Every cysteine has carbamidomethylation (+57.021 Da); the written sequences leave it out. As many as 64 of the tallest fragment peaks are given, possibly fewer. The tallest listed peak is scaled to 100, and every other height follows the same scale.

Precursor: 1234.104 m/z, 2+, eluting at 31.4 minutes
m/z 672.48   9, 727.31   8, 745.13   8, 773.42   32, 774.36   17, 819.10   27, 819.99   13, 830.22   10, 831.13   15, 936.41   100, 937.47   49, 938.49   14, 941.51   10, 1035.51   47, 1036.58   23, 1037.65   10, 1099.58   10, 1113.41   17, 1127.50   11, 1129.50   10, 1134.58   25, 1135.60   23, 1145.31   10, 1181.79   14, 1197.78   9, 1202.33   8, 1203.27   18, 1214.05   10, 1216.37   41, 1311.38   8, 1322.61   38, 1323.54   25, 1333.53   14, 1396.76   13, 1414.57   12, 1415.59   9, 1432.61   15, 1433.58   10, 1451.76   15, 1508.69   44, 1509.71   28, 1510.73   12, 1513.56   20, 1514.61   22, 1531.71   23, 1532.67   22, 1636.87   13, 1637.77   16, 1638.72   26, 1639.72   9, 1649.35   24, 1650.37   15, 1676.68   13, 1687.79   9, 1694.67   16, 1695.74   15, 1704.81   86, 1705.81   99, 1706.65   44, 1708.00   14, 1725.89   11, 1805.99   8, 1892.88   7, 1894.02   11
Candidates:
* LETACSTPVGEGMVVYTNNAVVR (confident)
Modifications: only the fixed ones
Chemical formula: C104H171N29O36S2
Calculated monoisotopic mass: 2466.1883 Da
Explained intensity: 63%
Bonds covered: 10 of 22
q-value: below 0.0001
Ion assignments:
  672.48 y6
  773.42 y7
  774.36 y7 isotope
  936.41 y8
  937.47 y8 isotope
  1035.51 y9
  1036.58 y9 isotope
  1127.50 b11-H2O
  1134.58 y10
  1135.60 y10 isotope
  1322.61 y12
  1323.54 y12 isotope
  1333.53 b13
  1414.57 b14-H2O
  1415.59 b14-H2O isotope
  1432.61 b14
  1433.58 b14 isotope
  1451.76 y13
  1508.69 y14
  1509.71 y14 isotope
  1513.56 b15-H2O
  1531.71 b15
  1532.67 b15 isotope
  1676.68 b16-H2O
  1687.79 y16-NH3
  1694.67 b16
  1695.74 b16 isotope
  1704.81 y16
  1705.81 y16 isotope
  1805.99 y17

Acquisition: Sampled organism(s): Eubacterium limosum. Conditions of this sample: strain: ATCC 8486; genome: CP019962.1; material: cells; treatment: gamma-butyrobetaine as growth substrate; dose: 50 mM; medium: defined anaerobic low salt medium. Cleavage enzyme: trypsin. Note that the instrument was Orbitrap Fusion. Low-resolution MS/MS; allow 0.5 m/z on fragment masses.